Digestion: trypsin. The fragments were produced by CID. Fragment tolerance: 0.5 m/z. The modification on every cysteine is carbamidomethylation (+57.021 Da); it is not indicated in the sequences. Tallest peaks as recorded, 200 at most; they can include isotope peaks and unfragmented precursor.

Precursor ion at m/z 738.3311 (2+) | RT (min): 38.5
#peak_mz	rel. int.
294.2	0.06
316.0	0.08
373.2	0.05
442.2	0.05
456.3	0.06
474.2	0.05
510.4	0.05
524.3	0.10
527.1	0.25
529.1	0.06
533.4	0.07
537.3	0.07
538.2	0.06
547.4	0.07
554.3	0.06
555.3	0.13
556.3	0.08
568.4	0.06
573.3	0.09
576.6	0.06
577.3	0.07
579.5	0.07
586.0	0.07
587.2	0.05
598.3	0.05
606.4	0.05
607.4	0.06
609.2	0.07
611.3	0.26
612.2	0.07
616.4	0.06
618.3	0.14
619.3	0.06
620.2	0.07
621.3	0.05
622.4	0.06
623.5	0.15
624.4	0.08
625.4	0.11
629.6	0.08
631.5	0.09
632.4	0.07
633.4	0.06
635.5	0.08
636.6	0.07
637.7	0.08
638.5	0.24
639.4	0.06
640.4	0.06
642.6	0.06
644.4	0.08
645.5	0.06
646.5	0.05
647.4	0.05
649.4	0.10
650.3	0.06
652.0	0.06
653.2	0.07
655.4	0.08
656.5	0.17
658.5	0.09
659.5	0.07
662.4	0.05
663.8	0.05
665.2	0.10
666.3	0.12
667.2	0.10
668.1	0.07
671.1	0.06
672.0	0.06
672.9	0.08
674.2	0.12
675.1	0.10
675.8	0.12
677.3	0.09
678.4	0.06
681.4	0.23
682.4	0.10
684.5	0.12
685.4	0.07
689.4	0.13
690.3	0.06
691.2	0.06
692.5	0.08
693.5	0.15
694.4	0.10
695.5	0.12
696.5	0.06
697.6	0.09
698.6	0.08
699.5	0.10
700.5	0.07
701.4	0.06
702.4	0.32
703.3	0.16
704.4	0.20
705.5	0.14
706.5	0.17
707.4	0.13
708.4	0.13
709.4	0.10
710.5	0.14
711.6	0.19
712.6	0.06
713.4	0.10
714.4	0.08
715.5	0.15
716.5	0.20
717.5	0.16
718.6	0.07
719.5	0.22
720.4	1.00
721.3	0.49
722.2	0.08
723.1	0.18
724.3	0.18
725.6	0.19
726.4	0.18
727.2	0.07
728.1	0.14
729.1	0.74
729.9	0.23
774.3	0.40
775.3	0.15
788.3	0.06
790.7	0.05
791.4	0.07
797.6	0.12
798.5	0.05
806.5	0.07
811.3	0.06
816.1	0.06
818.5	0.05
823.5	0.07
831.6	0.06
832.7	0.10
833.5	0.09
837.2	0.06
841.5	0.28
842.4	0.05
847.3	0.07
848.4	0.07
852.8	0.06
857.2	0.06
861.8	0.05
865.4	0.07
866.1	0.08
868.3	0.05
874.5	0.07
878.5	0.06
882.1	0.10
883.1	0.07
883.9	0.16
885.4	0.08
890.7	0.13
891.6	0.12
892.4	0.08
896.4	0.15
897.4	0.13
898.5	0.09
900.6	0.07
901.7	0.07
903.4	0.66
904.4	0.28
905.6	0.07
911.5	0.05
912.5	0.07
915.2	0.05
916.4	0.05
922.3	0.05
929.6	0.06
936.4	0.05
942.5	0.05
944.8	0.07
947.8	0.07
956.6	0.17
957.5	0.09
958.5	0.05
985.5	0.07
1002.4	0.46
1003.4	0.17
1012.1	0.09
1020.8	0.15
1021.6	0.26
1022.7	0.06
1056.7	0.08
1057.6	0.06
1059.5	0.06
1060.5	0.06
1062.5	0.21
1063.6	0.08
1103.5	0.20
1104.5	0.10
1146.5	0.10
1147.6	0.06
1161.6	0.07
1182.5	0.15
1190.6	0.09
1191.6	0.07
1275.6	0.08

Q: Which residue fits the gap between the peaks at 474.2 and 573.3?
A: gap=99.1; residue=valine (V); residue mass=99.1

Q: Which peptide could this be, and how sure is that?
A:
1. LGDSTVEYSDDFK, probability 0.99

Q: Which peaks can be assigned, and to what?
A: y2 = 294.2 | y4 = 524.3 | y5 = 611.3 | y6 = 774.3 | y7 = 903.4 | y8 = 1002.4 | y9 = 1103.5 | y10 = 1190.6 | b4 = 373.2 | b5 = 474.2 | b6 = 573.3 | b7 = 702.4 | b8 = 865.4 | b11 = 1182.5 | y7-H2O = 885.4 | b5-H2O = 456.3 | b6-H2O = 555.3 | b8-H2O = 847.3 | precursor-H2O^2+ = 729.1 | y5 13C = 612.2 | b7 13C = 703.3 | y6 13C = 775.3 | y7 13C = 904.4 | y8 13C = 1003.4 | y9 13C = 1104.5 | y10 13C = 1191.6

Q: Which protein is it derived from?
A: Dynein axonemal heavy chain 7 (CHLRE_02g141606v5, A0A2K3E486), residues 3191 to 3203; the same sequence is also encoded elsewhere (other genes: 1).

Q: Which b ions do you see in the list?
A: b4, b5, b6, b7, b8 and b11.

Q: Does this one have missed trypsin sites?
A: Zero missed sites.